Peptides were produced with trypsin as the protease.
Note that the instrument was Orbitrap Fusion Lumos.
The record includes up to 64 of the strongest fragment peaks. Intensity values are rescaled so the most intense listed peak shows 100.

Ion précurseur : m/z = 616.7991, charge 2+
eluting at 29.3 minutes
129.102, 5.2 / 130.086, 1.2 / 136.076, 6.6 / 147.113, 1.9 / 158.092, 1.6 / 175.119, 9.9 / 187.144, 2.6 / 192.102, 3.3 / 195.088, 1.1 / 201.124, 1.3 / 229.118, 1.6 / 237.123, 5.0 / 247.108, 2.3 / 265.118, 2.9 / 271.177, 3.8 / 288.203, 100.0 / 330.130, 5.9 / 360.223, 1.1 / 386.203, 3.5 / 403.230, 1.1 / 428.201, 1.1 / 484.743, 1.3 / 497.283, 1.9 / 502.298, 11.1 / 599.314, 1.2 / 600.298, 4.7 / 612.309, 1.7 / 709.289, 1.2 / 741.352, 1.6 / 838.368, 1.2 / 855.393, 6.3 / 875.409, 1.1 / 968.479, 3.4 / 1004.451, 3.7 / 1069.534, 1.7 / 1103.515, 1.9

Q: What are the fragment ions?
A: 129.102 [y1-H2O], 130.086 [y1-NH3], 136.076 [immonium Y], 147.113 [y1], 237.123 [a2], 247.108 [b2-H2O], 265.118 [b2], 360.223 [y3], 428.201 [y7 2+], 484.743 [y8 2+], 497.283 [y4], 612.309 [y5], 741.352 [y6], 838.368 [y7-NH3], 855.393 [y7], 968.479 [y8], 1069.534 [y9]

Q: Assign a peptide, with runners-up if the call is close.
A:
1. YTINEDHNVK (confidence 0.99)

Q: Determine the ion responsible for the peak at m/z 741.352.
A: At m/z 741.352: y6, corresponding to the last 6 residues (EDHNVK), charge 1+.

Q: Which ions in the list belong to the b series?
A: b2.

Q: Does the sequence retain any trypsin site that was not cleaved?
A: It has none.